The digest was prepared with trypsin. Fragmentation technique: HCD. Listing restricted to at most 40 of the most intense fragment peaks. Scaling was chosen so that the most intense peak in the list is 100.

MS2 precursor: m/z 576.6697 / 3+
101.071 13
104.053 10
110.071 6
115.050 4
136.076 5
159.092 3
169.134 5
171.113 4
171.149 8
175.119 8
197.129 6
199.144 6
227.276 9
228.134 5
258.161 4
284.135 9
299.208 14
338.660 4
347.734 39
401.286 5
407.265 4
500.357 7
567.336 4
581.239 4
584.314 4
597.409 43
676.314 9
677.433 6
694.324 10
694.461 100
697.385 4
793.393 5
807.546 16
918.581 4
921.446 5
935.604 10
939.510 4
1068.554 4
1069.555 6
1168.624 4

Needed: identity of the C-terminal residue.
R, that is, arginine.

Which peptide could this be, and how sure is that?
IGMGYTAVQLPPVILR
Reliability: 0.99
Alternative assignments: none

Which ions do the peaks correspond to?
imm Q = 101.071, imm M = 104.053, imm Y = 136.076, int PV-CO = 169.134, b2 = 171.113, y1 = 175.119, int PV = 197.129, int VQ = 228.134, y5(2+) = 299.208, y6(2+) = 347.734, y3 = 401.286, int LPPV = 407.265, y4 = 500.357, y5 = 597.409, b7-H2O = 676.314, y6-NH3 = 677.433, b7 = 694.324, y6 = 694.461, b8 = 793.393, y7 = 807.546, y8-NH3 = 918.581, b9 = 921.446, y8 = 935.604

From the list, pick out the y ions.
y1, y3, y4, y5, y6, y7 and y8.

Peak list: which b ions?
b2, b7, b8 and b9.